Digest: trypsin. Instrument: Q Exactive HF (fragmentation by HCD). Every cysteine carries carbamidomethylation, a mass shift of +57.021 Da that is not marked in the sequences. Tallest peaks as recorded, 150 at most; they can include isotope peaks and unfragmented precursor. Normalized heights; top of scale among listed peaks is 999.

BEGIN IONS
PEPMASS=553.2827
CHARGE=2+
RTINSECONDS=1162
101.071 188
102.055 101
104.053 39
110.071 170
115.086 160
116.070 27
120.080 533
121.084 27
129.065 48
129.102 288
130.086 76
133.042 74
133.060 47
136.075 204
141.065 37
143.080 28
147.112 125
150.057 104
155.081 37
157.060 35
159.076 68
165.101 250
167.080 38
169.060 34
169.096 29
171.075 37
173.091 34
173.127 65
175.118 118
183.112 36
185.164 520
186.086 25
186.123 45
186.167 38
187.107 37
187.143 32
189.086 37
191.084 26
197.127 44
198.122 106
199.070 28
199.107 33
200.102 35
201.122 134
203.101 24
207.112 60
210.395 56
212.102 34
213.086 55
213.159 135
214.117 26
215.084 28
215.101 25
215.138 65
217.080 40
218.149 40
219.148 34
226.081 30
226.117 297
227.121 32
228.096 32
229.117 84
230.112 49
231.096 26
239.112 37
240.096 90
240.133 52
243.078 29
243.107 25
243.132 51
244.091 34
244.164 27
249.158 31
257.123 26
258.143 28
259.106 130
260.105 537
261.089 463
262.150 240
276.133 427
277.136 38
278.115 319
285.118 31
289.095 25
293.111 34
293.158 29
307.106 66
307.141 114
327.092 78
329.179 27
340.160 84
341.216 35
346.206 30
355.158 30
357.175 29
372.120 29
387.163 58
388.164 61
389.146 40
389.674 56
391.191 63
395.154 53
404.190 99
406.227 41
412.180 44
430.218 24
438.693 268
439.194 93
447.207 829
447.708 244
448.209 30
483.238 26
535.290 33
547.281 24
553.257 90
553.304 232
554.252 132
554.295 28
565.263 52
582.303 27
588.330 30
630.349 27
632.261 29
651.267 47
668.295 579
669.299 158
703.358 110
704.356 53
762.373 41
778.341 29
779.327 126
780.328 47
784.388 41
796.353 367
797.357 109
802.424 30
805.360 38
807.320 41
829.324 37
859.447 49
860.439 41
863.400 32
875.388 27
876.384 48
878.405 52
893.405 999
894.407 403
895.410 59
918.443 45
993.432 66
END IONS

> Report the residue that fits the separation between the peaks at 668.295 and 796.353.
They sit 128.058 apart, and that matches glutamine (Q) (residue mass 128.059).

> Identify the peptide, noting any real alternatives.
VLPQNYESR (0.99)

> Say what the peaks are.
{"175.118": "y(1)", "262.150": "y(2)", "391.191": "y(3)", "668.295": "y(5)", "796.353": "y(6)", "893.405": "y(7)", "447.207": "y(7)^2", "213.159": "b(2)", "651.267": "y(5)-NH3", "778.341": "y(6)-H2O", "779.327": "y(6)-NH3", "389.674": "y(6)-H2O^2", "875.388": "y(7)-H2O", "876.384": "y(7)-NH3", "438.693": "y(7)-NH3^2", "185.164": "a(2)", "340.160": "internal PQN", "632.261": "internal PQNYE", "101.071": "imm. Q", "102.055": "imm. E", "136.075": "imm. Y", "186.167": "a(2) 13C", "439.194": "y(7)-NH3^2 13C", "447.708": "y(7)^2 13C", "448.209": "y(7)^2 13C2", "669.299": "y(5) 13C", "780.328": "y(6)-NH3 13C", "797.357": "y(6) 13C", "894.407": "y(7) 13C", "895.410": "y(7) 13C2"}